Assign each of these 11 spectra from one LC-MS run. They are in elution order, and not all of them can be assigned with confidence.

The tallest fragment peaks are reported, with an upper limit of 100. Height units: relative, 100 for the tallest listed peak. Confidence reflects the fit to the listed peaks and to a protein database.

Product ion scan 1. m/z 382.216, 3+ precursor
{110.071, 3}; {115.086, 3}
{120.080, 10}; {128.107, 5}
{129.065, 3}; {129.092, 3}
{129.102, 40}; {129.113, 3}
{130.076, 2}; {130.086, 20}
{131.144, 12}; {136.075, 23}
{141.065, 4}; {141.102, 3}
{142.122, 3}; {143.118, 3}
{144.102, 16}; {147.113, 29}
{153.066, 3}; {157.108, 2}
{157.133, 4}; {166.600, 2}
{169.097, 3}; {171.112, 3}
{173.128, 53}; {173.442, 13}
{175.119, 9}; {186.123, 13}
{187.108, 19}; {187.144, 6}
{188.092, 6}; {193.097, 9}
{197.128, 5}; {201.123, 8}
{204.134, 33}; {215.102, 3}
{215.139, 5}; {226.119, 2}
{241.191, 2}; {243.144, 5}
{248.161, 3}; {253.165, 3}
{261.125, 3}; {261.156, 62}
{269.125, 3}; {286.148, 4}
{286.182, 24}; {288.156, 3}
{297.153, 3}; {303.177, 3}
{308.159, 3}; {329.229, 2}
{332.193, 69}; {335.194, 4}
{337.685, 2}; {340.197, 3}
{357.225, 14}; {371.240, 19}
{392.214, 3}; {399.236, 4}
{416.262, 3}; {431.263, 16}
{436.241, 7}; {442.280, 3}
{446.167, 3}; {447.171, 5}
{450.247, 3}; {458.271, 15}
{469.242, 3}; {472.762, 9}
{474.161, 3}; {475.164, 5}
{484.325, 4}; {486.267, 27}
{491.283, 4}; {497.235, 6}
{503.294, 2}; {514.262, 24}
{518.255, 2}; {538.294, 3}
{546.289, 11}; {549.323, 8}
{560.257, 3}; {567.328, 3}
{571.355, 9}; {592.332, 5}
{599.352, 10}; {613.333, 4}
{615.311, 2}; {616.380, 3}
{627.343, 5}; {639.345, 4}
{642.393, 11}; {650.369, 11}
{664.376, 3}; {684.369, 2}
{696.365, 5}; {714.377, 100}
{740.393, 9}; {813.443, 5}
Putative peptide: SIREIDVAGGK [0.99]
Calculated monoisotopic mass: 1143.6248 Da | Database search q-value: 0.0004 | Organism: Saccharomyces cerevisiae | Order not shown by the fragments: S1-I2
Fragment matches: AG internal at 129.065, y1-H2O at 129.102, imm(R) at 129.113, y1-NH3 at 130.086, VA-CO internal at 143.118, y1 at 147.113, y4++ at 166.600, VA internal at 171.112, a2 at 173.128, y2-H2O at 186.123, y2-NH3 at 187.108, b2 at 201.123, y2 at 204.134, DV internal at 215.102, y3-H2O at 243.144, y3 at 261.156, a3 at 329.229, y4 at 332.193, b3-NH3 at 340.197, b3 at 357.225, IRE internal at 399.236, y5 at 431.263, a4 at 458.271, b4-NH3 at 469.242, y9++ at 472.762, b4 at 486.267, REID internal at 514.262, y6 at 546.289, a5 at 571.355, b5 at 599.352, b6-H2O at 696.365, b6 at 714.377, b7 at 813.443

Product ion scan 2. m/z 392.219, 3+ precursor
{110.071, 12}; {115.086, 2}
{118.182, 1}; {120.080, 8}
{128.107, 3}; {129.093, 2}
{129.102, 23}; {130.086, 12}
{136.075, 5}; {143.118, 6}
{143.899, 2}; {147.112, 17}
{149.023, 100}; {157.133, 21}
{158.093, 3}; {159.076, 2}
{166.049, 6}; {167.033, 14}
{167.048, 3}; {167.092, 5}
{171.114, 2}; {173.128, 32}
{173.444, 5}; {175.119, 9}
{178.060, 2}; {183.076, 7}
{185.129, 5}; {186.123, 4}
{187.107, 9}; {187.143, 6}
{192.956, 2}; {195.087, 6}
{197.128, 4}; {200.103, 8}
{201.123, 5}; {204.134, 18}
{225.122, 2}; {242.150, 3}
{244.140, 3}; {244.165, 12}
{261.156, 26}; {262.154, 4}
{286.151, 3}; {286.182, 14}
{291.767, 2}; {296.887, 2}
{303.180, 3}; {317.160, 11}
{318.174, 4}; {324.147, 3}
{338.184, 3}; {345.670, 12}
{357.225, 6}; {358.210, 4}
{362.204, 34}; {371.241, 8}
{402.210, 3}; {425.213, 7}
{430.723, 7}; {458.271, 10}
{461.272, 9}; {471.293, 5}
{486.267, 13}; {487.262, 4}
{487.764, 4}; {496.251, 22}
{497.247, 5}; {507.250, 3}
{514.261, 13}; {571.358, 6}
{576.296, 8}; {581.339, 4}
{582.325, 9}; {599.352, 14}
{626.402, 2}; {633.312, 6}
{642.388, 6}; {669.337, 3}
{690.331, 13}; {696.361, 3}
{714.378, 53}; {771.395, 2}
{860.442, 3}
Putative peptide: SIREIDVTGGK [0.99]
Calculated monoisotopic mass: 1173.6354 Da | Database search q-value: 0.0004 | Organism: Saccharomyces cerevisiae | Order not shown by the fragments: S1-I2
Fragment matches: y1-H2O at 129.102, y1-NH3 at 130.086, y1 at 147.112, a2 at 173.128, y2-H2O at 186.123, y2-NH3 at 187.107, b2 at 201.123, y2 at 204.134, y3 at 261.156, b3 at 357.225, y4 at 362.204, a4 at 458.271, y5 at 461.272, b4 at 486.267, y9++ at 487.764, REID internal at 514.261, a5 at 571.358, y6 at 576.296, b5-H2O at 581.339, b5-NH3 at 582.325, b5 at 599.352, b6-H2O at 696.361, b6 at 714.378

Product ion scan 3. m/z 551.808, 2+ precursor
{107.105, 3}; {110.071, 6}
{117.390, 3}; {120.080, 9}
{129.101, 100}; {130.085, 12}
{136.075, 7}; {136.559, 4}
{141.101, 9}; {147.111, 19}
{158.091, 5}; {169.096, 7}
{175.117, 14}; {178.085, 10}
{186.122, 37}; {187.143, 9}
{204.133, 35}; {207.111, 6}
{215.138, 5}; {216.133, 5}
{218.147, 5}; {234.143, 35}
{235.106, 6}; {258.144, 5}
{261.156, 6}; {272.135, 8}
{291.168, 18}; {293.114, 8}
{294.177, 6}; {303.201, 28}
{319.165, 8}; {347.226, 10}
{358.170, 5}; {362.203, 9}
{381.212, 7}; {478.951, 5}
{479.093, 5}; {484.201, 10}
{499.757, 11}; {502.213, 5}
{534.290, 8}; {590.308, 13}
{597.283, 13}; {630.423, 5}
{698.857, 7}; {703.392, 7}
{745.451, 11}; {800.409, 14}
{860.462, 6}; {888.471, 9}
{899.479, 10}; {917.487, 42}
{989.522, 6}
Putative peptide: GKGDDLTIVGK [0.99]
Calculated monoisotopic mass: 1101.6030 Da | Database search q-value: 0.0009 | Organism: Saccharomyces cerevisiae | Order not shown by the fragments: G1-K2, D5-I8
Fragment matches: y1-H2O at 129.101, y1-NH3 at 130.085, y1 at 147.111, b2-NH3 at 169.096, b2 at 186.122, y2 at 204.133, y3 at 303.201, b4 at 358.170, b8 at 800.409, y8 at 860.462, b9 at 899.479, y9 at 917.487

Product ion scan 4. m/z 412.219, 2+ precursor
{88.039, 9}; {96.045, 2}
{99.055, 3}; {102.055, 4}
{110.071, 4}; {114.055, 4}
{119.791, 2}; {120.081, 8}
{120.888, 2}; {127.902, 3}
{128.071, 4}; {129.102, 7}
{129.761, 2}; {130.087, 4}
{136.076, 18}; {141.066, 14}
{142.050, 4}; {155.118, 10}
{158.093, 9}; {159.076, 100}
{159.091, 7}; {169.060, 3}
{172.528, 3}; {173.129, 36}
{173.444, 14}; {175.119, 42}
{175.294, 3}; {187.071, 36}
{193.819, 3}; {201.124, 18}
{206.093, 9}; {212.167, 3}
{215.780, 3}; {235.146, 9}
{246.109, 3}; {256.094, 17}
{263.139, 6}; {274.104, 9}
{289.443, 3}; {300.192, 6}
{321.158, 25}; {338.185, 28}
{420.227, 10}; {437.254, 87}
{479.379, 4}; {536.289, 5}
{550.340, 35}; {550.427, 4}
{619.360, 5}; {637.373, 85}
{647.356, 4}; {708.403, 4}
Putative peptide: DASIVYR [0.99]
Calculated monoisotopic mass: 822.4236 Da | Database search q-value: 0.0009 | Organism: Saccharomyces cerevisiae | Order not shown by the fragments: none
Fragment matches: a1 at 88.039, imm(Y) at 136.076, y1-NH3 at 158.093, a2 at 159.076, b2-H2O at 169.060, SI-CO internal at 173.129, y1 at 175.119, b2 at 187.071, SI internal at 201.124, VY-CO internal at 235.146, a3 at 246.109, b3-H2O at 256.094, VY internal at 263.139, b3 at 274.104, SIV internal at 300.192, y2-NH3 at 321.158, y2 at 338.185, y3-NH3 at 420.227, y3 at 437.254, y4 at 550.340, y5-H2O at 619.360, y5 at 637.373, y6 at 708.403

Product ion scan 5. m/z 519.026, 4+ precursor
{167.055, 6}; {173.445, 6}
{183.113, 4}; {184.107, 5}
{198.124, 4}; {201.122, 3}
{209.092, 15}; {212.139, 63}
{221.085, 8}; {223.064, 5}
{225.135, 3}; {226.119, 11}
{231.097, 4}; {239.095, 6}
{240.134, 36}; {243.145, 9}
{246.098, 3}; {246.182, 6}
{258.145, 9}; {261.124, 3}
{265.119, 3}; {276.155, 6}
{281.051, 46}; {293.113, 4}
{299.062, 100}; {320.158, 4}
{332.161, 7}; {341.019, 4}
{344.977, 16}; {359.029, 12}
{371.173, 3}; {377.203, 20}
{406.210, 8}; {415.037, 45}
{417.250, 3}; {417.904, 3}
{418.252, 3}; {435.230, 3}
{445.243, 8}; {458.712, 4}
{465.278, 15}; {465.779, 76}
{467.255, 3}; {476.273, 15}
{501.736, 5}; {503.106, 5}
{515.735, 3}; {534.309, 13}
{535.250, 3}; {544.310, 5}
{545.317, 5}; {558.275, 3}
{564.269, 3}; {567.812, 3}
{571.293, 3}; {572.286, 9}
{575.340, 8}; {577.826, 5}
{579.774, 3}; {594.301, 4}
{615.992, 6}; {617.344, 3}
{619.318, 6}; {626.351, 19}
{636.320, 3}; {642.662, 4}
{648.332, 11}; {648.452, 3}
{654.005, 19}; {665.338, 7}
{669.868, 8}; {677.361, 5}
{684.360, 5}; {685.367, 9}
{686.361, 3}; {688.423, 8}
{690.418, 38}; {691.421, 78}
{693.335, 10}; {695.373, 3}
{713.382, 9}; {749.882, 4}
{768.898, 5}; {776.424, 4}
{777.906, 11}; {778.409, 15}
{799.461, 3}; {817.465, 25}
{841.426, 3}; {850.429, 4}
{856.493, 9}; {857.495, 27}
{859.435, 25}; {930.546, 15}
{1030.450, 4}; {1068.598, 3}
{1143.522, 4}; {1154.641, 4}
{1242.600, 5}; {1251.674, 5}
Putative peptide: INKYESSPSHIELVVTEK [0.99]
Calculated monoisotopic mass: 2072.0790 Da | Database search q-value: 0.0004 | Order not shown by the fragments: E17-K18
Fragment matches: y2-H2O at 258.145, y2 at 276.155, y3 at 377.203, NKY internal at 406.210, y11+++ at 417.904, y8++ at 465.779, y4 at 476.273, y9++ at 534.309, NKYE internal at 535.250, y5 at 575.340, y10++ at 577.826, y16+++ at 615.992, y11-H2O++ at 617.344, y11++ at 626.351, b5 at 648.332, y17+++ at 654.005, y12++ at 669.868, PSHIEL internal at 677.361, y6 at 688.423, b12++ at 693.335, y13++ at 713.382, b13++ at 749.882, y14-H2O++ at 768.898, y14++ at 777.906, y14++ 13C at 778.409, y7-H2O at 799.461, y7 at 817.465, y15-H2O++ at 850.429, y15++ at 859.435, y8 at 930.546, y10 at 1154.641

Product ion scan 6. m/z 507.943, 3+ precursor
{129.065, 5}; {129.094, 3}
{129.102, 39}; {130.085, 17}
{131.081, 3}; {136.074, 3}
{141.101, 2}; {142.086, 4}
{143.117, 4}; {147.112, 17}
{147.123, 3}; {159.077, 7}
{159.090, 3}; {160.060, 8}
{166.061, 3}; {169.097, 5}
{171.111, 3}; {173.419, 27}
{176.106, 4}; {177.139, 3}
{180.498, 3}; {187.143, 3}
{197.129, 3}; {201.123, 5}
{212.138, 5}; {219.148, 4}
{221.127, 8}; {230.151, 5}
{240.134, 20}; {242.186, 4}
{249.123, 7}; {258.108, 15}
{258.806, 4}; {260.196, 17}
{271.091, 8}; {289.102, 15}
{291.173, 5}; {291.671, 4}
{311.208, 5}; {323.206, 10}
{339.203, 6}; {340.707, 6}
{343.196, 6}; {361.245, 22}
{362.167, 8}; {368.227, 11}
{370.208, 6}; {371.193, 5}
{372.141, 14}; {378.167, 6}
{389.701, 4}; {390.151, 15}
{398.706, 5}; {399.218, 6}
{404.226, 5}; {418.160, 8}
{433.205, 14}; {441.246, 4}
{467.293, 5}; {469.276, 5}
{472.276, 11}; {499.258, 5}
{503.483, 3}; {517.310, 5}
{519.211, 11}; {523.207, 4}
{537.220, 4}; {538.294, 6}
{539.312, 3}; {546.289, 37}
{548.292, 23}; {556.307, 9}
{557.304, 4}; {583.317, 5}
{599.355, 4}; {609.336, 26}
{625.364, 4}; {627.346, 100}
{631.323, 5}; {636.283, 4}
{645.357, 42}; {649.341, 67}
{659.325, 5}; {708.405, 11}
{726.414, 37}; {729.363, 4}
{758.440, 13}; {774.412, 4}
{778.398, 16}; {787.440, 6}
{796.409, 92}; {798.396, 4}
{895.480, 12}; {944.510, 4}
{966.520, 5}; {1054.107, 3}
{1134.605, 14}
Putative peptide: unassigned

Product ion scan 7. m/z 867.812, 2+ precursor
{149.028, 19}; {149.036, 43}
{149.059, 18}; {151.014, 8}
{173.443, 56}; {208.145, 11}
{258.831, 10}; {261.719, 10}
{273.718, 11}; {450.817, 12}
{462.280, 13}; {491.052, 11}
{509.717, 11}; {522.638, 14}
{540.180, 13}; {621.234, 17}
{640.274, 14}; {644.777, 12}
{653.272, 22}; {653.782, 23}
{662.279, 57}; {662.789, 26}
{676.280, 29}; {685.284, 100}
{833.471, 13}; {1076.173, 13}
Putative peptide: no peptide assigned

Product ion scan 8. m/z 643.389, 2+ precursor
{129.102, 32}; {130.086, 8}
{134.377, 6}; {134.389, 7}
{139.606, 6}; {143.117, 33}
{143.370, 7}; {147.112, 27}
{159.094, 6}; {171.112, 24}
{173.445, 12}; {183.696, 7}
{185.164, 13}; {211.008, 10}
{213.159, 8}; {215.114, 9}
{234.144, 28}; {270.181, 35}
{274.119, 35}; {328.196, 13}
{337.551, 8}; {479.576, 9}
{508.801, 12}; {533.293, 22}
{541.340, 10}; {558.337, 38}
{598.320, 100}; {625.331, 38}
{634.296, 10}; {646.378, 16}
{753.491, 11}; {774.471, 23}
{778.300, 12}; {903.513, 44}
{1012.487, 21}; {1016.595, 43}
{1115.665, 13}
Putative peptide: GIVLEKLGIESK [0.99]
Calculated monoisotopic mass: 1284.7653 Da | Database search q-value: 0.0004 | Organism: Saccharomyces cerevisiae | Order not shown by the fragments: G1-I2, G8-E10
Fragment matches: y1-H2O at 129.102, y1-NH3 at 130.086, a2 at 143.117, y1 at 147.112, b2 at 171.112, IV-CO internal at 185.164, IV internal at 213.159, y2 at 234.144, b3 at 270.181, y9++ at 508.801, y5 at 533.293, y10++ at 558.337, y6 at 646.378, b7 at 753.491, y7 at 774.471, y8 at 903.513, y9 at 1016.595, y10 at 1115.665

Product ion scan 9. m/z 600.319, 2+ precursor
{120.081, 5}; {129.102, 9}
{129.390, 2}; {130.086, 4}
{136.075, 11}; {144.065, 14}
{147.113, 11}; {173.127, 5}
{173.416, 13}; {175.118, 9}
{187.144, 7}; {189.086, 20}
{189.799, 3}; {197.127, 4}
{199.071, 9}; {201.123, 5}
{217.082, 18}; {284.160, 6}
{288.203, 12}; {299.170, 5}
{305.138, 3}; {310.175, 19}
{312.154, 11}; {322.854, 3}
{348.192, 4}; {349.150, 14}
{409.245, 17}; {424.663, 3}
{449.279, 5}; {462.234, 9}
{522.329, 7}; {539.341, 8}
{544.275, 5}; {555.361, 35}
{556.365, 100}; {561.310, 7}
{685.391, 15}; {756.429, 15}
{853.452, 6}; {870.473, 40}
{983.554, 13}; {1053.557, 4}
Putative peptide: DTINAYIVYK [0.99]
Calculated monoisotopic mass: 1198.6234 Da | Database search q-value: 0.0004 | Organism: Saccharomyces cerevisiae | Order not shown by the fragments: D1-T2
Fragment matches: y1-H2O at 129.102, y1-NH3 at 130.086, imm(Y) at 136.075, y1 at 147.113, a2 at 189.086, b2-H2O at 199.071, b2 at 217.082, INA internal at 299.170, y2 at 310.175, b3-H2O at 312.154, AYI internal at 348.192, NAY internal at 349.150, y3 at 409.245, INAY internal at 462.234, y4 at 522.329, y5 at 685.391, y6 at 756.429, y7-NH3 at 853.452, y7 at 870.473, y8 at 983.554

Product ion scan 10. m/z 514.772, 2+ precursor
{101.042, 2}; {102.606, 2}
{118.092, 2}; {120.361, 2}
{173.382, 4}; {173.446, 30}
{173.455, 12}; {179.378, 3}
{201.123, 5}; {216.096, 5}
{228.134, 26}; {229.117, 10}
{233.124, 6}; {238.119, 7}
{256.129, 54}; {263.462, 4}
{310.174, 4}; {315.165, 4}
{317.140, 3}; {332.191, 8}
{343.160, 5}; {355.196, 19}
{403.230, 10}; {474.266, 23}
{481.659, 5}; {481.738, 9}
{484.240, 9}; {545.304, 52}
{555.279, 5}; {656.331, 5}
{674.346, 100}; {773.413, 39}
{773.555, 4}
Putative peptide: none found

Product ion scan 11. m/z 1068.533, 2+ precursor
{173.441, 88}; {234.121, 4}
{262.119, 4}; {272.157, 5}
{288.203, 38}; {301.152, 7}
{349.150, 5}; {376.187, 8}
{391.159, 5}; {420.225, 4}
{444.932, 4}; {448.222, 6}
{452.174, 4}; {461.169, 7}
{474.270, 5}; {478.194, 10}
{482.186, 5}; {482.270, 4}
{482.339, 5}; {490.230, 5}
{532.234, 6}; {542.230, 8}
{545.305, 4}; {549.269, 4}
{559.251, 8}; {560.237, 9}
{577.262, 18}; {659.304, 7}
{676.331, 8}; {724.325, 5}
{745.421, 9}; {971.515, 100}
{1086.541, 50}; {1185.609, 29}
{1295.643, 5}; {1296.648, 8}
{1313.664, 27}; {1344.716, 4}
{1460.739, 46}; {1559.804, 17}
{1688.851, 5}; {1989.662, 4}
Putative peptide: VSNFEVFQVDPESLAADLR [0.99]
Calculated monoisotopic mass: 2135.0535 Da | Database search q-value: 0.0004 | Organism: Saccharomyces cerevisiae | Order not shown by the fragments: V1-N3, P11-E12, S13-L14, A16-D17, L18-R19
Fragment matches: NF internal at 262.119, y2 at 288.203, b3 at 301.152, SNF internal at 349.150, FEV internal at 376.187, NFE internal at 391.159, a4 at 420.225, b4 at 448.222, y4 at 474.270, SNFE internal at 478.194, NFEV internal at 490.230, y5 at 545.305, a5 at 549.269, b5-H2O at 559.251, b5-NH3 at 560.237, b5 at 577.262, b6-NH3 at 659.304, b6 at 676.331, y7 at 745.421, y9 at 971.515, y10 at 1086.541, y11 at 1185.609, y12-NH3 at 1296.648, y12 at 1313.664, y13 at 1460.739, y14 at 1559.804, y15 at 1688.851

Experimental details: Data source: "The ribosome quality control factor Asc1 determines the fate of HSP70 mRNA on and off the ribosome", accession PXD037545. The sample analysed here came from Saccharomyces cerevisiae. Proteolysis was carried out with trypsin. Run on Orbitrap Fusion.